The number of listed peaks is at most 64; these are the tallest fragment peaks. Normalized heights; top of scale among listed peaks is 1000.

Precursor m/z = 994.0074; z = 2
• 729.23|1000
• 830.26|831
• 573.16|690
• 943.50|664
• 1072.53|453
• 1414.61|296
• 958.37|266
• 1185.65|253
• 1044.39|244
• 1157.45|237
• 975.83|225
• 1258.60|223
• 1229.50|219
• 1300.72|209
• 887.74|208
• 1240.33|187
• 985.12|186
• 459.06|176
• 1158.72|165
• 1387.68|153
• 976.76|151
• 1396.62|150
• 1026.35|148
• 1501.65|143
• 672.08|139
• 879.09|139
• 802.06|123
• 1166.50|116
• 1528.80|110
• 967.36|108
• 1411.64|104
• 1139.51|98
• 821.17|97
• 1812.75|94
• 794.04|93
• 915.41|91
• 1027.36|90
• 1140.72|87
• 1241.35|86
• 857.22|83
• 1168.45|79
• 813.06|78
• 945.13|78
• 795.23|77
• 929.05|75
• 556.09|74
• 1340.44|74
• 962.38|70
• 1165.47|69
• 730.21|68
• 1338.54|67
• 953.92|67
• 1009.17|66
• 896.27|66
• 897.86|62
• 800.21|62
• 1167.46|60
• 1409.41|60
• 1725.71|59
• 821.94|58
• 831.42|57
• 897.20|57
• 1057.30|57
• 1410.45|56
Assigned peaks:
m/z 459.06: y4
m/z 573.16: y5 +N
m/z 672.08: y6 +V
m/z 729.23: y7 +G
m/z 830.26: y8 +T
m/z 943.50: y9 +L
m/z 1072.53: y10 +E
m/z 1185.65: y11 +L
m/z 1300.72: y12 +D
m/z 1387.68: y13 +S
m/z 1501.65: y14 +N
m/z 887.74: y17++ +DGT
m/z 915.41: b9
m/z 1044.39: b10 +E
m/z 1157.45: b11 +L
m/z 1258.60: b12 +T
m/z 1414.61: b14 +GV
m/z 1528.80: b15 +N
m/z 1812.75: b18 +GNI
m/z 556.09: y5-NH3
m/z 1168.45: y11-NH3
m/z 1026.35: b10-H2O
m/z 1139.51: b11-H2O
m/z 1396.62: b14-H2O
m/z 802.06: y15++ or b8
m/z 985.12: precursor-H2O++
m/z 730.21: y7 13C
m/z 831.42: y8 13C
First choice: VIDGTNSDLELTGVNGNIR
Estimated confidence: secure, 99%
Mass error: -0.8 ppm
Share of listed intensity explained: 67%
Bonds covered: 13 of 18
Neutral mass: 1986.000 Da
Order taken from the database: V1-I2, D3-T5, G16-I18

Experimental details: Digestion of the proteins employed trypsin. Instrument and fragmentation method: Orbitrap Fusion Lumos, CID. Fragments were measured at unit resolution, so match them within 0.5 m/z.